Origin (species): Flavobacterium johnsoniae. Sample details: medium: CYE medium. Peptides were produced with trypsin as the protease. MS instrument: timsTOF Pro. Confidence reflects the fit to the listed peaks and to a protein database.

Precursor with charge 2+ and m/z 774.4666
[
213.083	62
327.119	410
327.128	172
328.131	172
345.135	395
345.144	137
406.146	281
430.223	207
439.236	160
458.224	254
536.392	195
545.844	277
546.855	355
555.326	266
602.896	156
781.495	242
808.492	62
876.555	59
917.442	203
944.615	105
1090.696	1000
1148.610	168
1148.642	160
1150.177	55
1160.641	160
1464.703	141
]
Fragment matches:
555.33 → y5
781.50 → y7
1090.70 → y10
345.14 → b3
458.22 → b4
327.13 → b3-H2O
Putative IDs:
#1 ETNIPVILIGHITK | highly likely
Mods: none; Monoisotopic mass: 1546.9083 Da; Precursor error: +6.7 ppm; Organism: Flavobacterium johnsoniae; Precursor neutral mass: 1546.919 Da; Order not fixed by the main ion series: E1-N3, P5-I7, G10-K14